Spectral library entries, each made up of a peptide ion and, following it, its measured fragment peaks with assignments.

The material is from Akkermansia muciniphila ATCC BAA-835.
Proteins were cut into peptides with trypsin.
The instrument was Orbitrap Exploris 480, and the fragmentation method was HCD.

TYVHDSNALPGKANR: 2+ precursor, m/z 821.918
110.071 ... 33 = immonium H
175.119 ... 5 = y1
212.103 ... 11
237.123 ... 19 = a2
244.165 ... 8
253.093 ... 14 = internal HD
265.118 ... 27 = b2
352.160 ... 7 = internal VHD
360.199 ... 9 = y3
473.251 ... 10 = a4
501.246 ... 18 = b4
525.206 ... 5
545.316 ... 6 = y5
616.273 ... 19 = b5
625.345 ... 7 = y6-NH3
631.326 ... 7 = y12-H2O 2+
631.820 ... 12 = y12-NH3 2+
638.289 ... 8
640.329 ... 73 = y12 2+
642.368 ... 100 = y6
681.352 ... 5 = y13-NH3 2+
689.863 ... 29 = y13 2+
690.364 ... 31 = y13 2+ M+1
703.302 ... 5 = b6
737.353 ... 6
755.454 ... 20 = y7
771.393 ... 5 = y14 2+
771.896 ... 6 = y14 2+ M+1
786.740 ... 7
786.901 ... 5
800.410 ... 5
812.917 ... 10 = p-H2O 2+
813.413 ... 27 = p-NH3 2+
814.932 ... 12
815.176 ... 10
816.416 ... 5
817.373 ... 7
818.912 ... 5
819.083 ... 9
819.253 ... 9
819.419 ... 7
826.491 ... 14 = y8
874.945 ... 5
888.387 ... 21 = b8
931.869 ... 10
932.075 ... 6
933.880 ... 5
934.096 ... 5
937.467 ... 13
937.669 ... 13
937.872 ... 10
940.488 ... 16
941.505 ... 7
943.883 ... 16
944.082 ... 10
944.283 ... 16
944.489 ... 5
952.526 ... 7
953.517 ... 6
1001.469 ... 26 = b9
1027.563 ... 44 = y10
1125.574 ... 6 = y11-NH3
1142.592 ... 51 = y11
1279.649 ... 26 = y12
Reliability: very high

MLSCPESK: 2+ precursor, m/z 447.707
102.055 ... 6 = immonium E
104.053 ... 11 = immonium M
129.102 ... 2 = y1-H2O
158.093 ... 2
172.116 ... 6
175.119 ... 5
185.165 ... 2
199.108 ... 3
213.087 ... 3
217.137 ... 23 = a2
227.103 ... 5
234.145 ... 6 = y2
237.619 ... 27
237.648 ... 2
244.140 ... 2
245.128 ... 5 = b2
262.121 ... 2
262.151 ... 100
278.149 ... 2
278.652 ... 3
283.632 ... 3
292.145 ... 4
294.163 ... 2
298.140 ... 6
300.120 ... 2
314.138 ... 2
327.666 ... 4
340.162 ... 3
357.188 ... 11
360.153 ... 2
369.215 ... 2
377.178 ... 12
395.159 ... 2
397.206 ... 6
412.181 ... 2
428.226 ... 2
454.243 ... 5
457.204 ... 8
460.239 ... 10 = y4
474.231 ... 98
474.320 ... 2
522.265 ... 2
526.226 ... 3
537.193 ... 3
563.248 ... 2 = y5
566.258 ... 3
583.282 ... 11
587.312 ... 16
620.266 ... 2
626.329 ... 2
636.304 ... 2
637.294 ... 10
650.280 ... 23 = y6
654.320 ... 36
686.382 ... 4
709.377 ... 2
719.341 ... 2
725.395 ... 7
736.366 ... 10
745.354 ... 2 = y7-H2O
753.389 ... 34
757.414 ... 6
758.428 ... 3
763.359 ... 9 = y7
Reliability: very high